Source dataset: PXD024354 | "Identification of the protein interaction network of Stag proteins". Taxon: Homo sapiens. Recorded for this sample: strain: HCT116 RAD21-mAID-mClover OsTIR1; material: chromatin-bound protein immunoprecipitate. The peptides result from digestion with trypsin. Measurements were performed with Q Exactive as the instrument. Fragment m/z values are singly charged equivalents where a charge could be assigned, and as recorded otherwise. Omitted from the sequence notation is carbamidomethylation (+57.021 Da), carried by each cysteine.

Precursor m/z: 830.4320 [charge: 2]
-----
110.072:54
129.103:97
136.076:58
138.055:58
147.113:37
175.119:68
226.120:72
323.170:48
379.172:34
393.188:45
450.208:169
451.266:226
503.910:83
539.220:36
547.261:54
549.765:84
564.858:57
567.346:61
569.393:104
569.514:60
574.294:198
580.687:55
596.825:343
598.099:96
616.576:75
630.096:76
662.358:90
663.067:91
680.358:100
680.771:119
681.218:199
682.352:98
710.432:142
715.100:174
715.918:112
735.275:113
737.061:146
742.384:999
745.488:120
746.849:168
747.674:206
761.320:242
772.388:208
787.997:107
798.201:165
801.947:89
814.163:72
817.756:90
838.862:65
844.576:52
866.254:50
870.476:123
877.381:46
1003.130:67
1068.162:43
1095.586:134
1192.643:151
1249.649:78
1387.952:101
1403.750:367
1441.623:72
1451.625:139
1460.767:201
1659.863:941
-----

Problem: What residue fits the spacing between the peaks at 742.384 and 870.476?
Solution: The spacing comes out at 128.092. That corresponds to lysine (K), residue mass 128.095.

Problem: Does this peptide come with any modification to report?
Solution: No modifications to list.

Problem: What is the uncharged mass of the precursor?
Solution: It comes to 1658.849 Da, via (m/z − 1.00728) × 2.

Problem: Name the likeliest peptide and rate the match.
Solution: AGAGPGGPPQKPAPSSQR
Match confidence: secure

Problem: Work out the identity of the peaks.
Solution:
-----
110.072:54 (unassigned)
129.103:97 (unassigned)
136.076:58 (unassigned)
138.055:58 (unassigned)
147.113:37 (unassigned)
175.119:68 (y1)
226.120:72 (int. AGP)
323.170:48 (int. PPQ)
379.172:34 (unassigned)
393.188:45 (b6-18)
450.208:169 (b7-18)
451.266:226 (int. PPQK)
503.910:83 (unassigned)
539.220:36 (unassigned)
547.261:54 (b8-18)
549.765:84 (unassigned)
564.858:57 (unassigned)
567.346:61 (unassigned)
569.393:104 (unassigned)
569.514:60 (unassigned)
574.294:198 (y5)
580.687:55 (unassigned)
596.825:343 (y11(2+))
598.099:96 (unassigned)
616.576:75 (unassigned)
630.096:76 (unassigned)
662.358:90 (unassigned)
663.067:91 (unassigned)
680.358:100 (unassigned)
680.771:119 (unassigned)
681.218:199 (unassigned)
682.352:98 (unassigned)
710.432:142 (unassigned)
715.100:174 (unassigned)
715.918:112 (unassigned)
735.275:113 (unassigned)
737.061:146 (unassigned)
742.384:999 (y7)
745.488:120 (unassigned)
746.849:168 (unassigned)
747.674:206 (unassigned)
761.320:242 (unassigned)
772.388:208 (b10-18)
787.997:107 (unassigned)
798.201:165 (unassigned)
801.947:89 (unassigned)
814.163:72 (unassigned)
817.756:90 (unassigned)
838.862:65 (unassigned)
844.576:52 (unassigned)
866.254:50 (unassigned)
870.476:123 (y8)
877.381:46 (unassigned)
1003.130:67 (unassigned)
1068.162:43 (unassigned)
1095.586:134 (y10)
1192.643:151 (y11)
1249.649:78 (y12)
1387.952:101 (unassigned)
1403.750:367 (y14)
1441.623:72 (unassigned)
1451.625:139 (unassigned)
1460.767:201 (y15)
1659.863:941 (precursor)
-----

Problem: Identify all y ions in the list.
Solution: y1, y5, y7, y8, y10, y11, y12, y14 and y15.

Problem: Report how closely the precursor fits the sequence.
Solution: m/z (calc) = 830.4317; error = +0.3 ppm.